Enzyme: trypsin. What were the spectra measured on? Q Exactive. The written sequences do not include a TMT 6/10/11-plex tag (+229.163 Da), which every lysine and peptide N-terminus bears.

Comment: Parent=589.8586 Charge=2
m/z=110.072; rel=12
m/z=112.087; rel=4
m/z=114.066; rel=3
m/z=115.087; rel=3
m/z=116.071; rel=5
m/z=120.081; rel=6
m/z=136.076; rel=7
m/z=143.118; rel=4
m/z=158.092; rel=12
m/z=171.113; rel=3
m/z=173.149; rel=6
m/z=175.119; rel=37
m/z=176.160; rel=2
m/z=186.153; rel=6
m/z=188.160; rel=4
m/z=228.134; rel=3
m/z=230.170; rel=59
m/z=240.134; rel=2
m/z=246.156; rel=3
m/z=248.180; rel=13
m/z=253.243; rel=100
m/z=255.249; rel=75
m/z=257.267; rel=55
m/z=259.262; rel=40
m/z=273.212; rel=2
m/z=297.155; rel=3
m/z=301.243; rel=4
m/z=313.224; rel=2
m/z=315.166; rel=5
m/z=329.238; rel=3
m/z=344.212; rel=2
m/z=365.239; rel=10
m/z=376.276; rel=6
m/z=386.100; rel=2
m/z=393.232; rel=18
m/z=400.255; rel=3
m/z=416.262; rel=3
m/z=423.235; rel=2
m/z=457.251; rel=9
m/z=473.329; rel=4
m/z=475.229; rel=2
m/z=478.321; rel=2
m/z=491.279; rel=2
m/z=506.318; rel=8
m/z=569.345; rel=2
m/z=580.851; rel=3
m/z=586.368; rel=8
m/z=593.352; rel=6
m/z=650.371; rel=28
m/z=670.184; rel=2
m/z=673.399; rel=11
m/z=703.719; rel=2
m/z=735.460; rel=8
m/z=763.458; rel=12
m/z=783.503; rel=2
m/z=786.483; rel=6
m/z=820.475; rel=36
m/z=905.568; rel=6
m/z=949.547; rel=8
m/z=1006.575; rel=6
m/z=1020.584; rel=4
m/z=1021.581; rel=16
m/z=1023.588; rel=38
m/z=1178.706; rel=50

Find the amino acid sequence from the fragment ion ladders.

The precursor sits at m/z 589.8586 with charge 2+, so the neutral mass is 1177.703 Da.

y ions, from the C-terminus, starting at water plus a proton (19.018):
y1 175.119: +156.101 = R
y2 246.156: +71.037 = A
y4 416.262: +170.106 = tentatively A + V, or G + L/I, order unknown
y6 586.368: +170.106 = tentatively A + V, or G + L/I, order unknown
y7 673.399: +87.031 = S
y8 786.483: +113.084 = L/I
From the end of the y ladder to the whole peptide (MH+): 392.23 = Y with the terminal +229.16

b series (read from the N-terminus; start 1.007, a proton):
b1 393.232: +392.225 = Y with the terminal +229.16
b2 506.318: +113.086 = L/I
b3 593.352: +87.034 = S
b4 650.371: +57.019 = G
b5 763.458: +113.087 = L/I
b6 820.475: +57.017 = G
From the end of the b ladder to the whole peptide (MH+, less water): 340.22 = residues not identified by this step

Given the precursor mass, the b ion at 820.475 and the y ion at 246.156 break bonds that are 113.09 apart: L/I

We match the spectrum to YLSGLGIAR, calculated mass 1177.702 Da. Caveat: nothing in these steps tells L from I.

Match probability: 0.99
Peak labels: {"112.087": "R-NH3 immonium", "136.076": "Y immonium", "158.092": "y1-NH3", "175.119": "y1", "228.134": "internal-GLG", "230.170": "intact tag", "246.156": "y2", "315.166": "internal-SGLG", "365.239": "a1", "393.232": "b1", "416.262": "y4", "478.321": "a2", "506.318": "b2", "569.345": "y6-NH3", "580.851": "precursor-H2O^2", "586.368": "y6", "593.352": "b3", "650.371": "b4", "673.399": "y7", "735.460": "a5", "763.458": "b5", "786.483": "y8", "820.475": "b6", "1178.706": "precursor"}